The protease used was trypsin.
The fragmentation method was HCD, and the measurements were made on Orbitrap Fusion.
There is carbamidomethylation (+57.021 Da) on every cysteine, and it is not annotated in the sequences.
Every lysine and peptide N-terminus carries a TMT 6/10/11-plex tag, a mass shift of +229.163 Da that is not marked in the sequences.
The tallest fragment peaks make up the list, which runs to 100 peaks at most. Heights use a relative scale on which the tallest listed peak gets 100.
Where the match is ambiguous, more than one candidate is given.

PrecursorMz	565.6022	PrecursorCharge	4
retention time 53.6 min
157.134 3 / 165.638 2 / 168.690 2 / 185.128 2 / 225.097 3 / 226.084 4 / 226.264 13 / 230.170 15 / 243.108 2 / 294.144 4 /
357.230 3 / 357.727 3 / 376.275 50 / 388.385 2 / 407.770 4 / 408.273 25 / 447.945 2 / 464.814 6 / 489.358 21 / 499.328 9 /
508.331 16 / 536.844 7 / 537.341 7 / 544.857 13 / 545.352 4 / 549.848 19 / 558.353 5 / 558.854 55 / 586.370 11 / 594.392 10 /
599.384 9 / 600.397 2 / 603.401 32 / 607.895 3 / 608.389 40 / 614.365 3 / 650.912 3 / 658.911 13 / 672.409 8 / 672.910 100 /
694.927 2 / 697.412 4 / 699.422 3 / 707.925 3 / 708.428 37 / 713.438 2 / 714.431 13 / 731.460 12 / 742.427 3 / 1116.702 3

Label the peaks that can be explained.
int. AL-CO: 157.134
int. AL: 185.128
tag ion: 230.170
int. QN: 243.108
y(1): 376.275
b(3)++: 408.273
b(4)++: 464.814
y(2): 489.358
b(5)-H2O++: 499.328
b(5)++: 508.331
b(6)-H2O++: 549.848
b(6)++: 558.854
y(3)-NH3: 586.370
b(7)-H2O++: 599.384
y(3): 603.401
b(7)++: 608.389
y(9)-NH3++: 614.365
b(8)++: 672.910
b(9)-H2O++: 699.422
b(9)++: 708.428
y(4)-NH3: 714.431
y(4): 731.460
b(6): 1116.702

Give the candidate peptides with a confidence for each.
IKDLSTVEALQNLK
Est. probability: 0.99

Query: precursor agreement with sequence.
Taking 565.6027 as the calculated m/z, the error equals -0.9 ppm.

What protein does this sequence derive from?
Acidic leucine-rich nuclear phosphoprotein 32 family member E (ANP32E, Q9BTT0), residues 100 to 113.

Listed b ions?
b3, b4, b5, b6, b7, b8 and b9.

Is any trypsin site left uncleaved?
Uncut after K2; total 1.